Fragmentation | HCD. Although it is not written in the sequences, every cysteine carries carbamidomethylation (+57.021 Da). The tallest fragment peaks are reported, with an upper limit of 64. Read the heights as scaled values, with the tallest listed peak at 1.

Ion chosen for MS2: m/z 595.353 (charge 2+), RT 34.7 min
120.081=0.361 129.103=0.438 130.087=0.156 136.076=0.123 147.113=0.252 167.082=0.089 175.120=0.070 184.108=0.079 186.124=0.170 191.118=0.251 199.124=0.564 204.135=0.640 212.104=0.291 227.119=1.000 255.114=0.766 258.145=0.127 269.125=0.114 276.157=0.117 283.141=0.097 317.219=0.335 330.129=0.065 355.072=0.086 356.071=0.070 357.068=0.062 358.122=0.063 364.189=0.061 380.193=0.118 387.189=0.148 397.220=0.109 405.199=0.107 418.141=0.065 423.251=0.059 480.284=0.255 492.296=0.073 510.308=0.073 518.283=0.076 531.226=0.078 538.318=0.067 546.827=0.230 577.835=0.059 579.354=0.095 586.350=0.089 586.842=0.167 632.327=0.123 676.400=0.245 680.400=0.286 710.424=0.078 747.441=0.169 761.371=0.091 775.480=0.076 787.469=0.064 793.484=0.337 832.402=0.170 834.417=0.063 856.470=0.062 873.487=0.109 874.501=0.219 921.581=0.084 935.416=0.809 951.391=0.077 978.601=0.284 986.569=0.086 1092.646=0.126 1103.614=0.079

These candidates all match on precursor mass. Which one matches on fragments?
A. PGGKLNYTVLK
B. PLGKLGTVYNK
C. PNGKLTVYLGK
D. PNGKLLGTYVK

C, that is, PNGKLTVYLGK.

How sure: firm
Fragment assignments: 147.113 -> y1+; 204.135 -> y2+; 317.219 -> y3+; 480.284 -> y4+; 579.354 -> y5+; 680.400 -> y6+; 793.484 -> y7+; 921.581 -> y8+; 978.601 -> y9+; 1092.646 -> y10+; 546.827 -> y10++; 212.104 -> b2+; 269.125 -> b3+; 397.220 -> b4+; 510.308 -> b5+; 710.424 -> b7+; 873.487 -> b8+; 986.569 -> b9+; 129.103 -> y1-H2O+; 130.087 -> y1-NH3+; 186.124 -> y2-H2O+; 775.480 -> y7-H2O+; 538.318 -> y10-NH3++; 380.193 -> b4-NH3+; 492.296 -> b5-H2O+; 184.108 -> a2+; 586.350 -> parent-H2O++; 586.842 -> parent-NH3++; 364.189 -> internal TVY; 136.076 -> imm Y